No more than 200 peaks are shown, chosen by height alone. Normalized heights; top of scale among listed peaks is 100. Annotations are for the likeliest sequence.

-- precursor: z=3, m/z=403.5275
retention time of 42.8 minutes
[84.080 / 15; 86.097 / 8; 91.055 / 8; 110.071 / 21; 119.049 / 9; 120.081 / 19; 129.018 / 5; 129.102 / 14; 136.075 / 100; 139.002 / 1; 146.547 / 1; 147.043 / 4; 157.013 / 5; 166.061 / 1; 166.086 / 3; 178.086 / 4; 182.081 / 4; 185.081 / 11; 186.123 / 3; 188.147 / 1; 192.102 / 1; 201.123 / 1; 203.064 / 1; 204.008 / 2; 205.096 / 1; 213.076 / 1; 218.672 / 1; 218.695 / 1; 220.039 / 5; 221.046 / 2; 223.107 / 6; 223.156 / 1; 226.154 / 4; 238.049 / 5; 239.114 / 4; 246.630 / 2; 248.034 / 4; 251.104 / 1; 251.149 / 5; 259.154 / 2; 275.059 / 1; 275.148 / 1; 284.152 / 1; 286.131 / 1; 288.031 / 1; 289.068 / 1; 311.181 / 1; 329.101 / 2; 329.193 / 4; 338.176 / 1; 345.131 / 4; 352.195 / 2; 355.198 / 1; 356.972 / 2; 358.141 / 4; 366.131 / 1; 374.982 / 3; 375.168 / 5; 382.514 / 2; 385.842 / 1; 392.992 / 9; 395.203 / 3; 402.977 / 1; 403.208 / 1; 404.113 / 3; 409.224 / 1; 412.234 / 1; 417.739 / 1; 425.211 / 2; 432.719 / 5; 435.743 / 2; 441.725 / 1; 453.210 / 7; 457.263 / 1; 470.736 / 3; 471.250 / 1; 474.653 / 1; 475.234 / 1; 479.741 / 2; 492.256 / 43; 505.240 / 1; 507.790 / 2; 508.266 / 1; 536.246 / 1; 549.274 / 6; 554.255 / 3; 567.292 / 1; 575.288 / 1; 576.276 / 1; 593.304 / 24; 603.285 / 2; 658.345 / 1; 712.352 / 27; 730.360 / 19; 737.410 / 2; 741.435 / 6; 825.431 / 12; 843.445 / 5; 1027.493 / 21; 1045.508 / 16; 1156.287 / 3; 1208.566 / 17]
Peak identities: y1 +Y (182.08) | y2 +R (338.18) | y3 +G (395.20) | y4 +P (492.26) | y4++ (246.63) | y5 +T (593.30) | y6 +H (730.36) | y7 +L (843.45) | y8++ +D (479.74) | y9 +S (1045.51) | b2 +YS (251.10) | b3 +D (366.13) | b9 (1027.49) | y4-NH3 (475.23) | y5-H2O (575.29) | y5-NH3 (576.28) | y6-H2O (712.35) | y7-H2O (825.43) | y8-H2O++ (470.74) | b9-H2O++ (505.24) | a2 (223.11) | p (1208.57) | internal SD (203.06) | internal LH-CO (223.16) | internal HT (239.11) | internal LH (251.15) | internal PGR (311.18) | internal LHT (352.20) | internal SDLH (453.21) | immonium L/I (86.10) | immonium H (110.07) | immonium Y (136.08)
Assignment: YSDLHTPGRY (confidence 0.99)
Mods: none; Formula: C54H77N15O17; Mass error: -1.3 ppm; Backbone bonds with an ion: 9 of 9; Protein: Patched domain-containing protein 4 (PTCHD4, Q6ZW05); Position in protein: 102-111

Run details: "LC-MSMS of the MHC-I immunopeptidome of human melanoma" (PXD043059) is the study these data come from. In terms of species, the sample is from Homo sapiens. Take into account that no protease digestion was applied to these peptides. Which instrument? orbitrap.